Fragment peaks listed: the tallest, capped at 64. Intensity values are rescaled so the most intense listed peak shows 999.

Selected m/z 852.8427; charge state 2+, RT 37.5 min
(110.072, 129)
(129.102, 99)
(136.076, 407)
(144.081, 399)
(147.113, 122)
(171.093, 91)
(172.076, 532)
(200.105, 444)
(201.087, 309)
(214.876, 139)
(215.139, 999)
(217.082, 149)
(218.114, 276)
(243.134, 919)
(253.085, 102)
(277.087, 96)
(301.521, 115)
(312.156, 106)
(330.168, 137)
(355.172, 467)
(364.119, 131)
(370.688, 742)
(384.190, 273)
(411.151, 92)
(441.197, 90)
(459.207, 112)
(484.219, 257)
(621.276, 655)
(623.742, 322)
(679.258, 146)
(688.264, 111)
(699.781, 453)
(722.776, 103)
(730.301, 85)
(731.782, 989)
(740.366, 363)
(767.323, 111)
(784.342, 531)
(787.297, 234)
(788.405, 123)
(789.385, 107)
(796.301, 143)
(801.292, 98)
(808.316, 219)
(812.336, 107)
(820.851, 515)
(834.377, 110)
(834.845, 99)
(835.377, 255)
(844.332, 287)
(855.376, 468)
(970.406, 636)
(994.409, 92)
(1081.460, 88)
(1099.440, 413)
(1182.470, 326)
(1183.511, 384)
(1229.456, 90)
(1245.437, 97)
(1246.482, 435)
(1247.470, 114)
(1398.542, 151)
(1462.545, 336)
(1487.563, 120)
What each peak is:
110.072 → imm. H
136.076 → imm. Y
200.105 → y2-H2O+
201.087 → y2-NH3+
215.139 → a2+
217.082 → internal-ES
218.114 → y2+
243.134 → b2+
277.087 → internal-EM[Oxidation]
312.156 → b3-H2O+
330.168 → b3+
355.172 → y3+
364.119 → internal-SEM[Oxidation]
441.197 → b4-H2O+
459.207 → b4+
484.219 → y4+
621.276 → y5+
623.742 → y10++
679.258 → y11-H2O++
688.264 → y11++
699.781 → y12-CH4SO++
722.776 → y12-H2O++
731.782 → y12++
767.323 → y6-NH3+
784.342 → y6+
787.297 → y13-H2O++
796.301 → y13++
808.316 → b13++
820.851 → prec-CH4SO++
844.332 → prec-NH3++
855.376 → y7+
970.406 → y8+
1099.440 → y9+
1229.456 → y10-NH3+
1246.482 → y10+
1462.545 → y12+
1487.563 → b12+
Proposed sequence: LESEM[Oxidation]EDAYHEHQA - 0.99
PTMs: oxidation on M5
Molecular formula: C70H101N19O29S
Calculated monoisotopic mass: 1703.6733 Da
Precursor mass error: -1.5 ppm
Cleavages seen: 13 of 13
Neutral mass: 1703.671 Da
Peptide ends: one end was not made by the enzyme
Residues the ladder does not order: none

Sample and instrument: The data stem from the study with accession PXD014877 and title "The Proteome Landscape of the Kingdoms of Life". Recorded for this sample: organism: Gallus gallus; fraction: high-pH fraction 7. Proteolysis: trypsin. MS instrument: Q Exactive | fragmentation: HCD.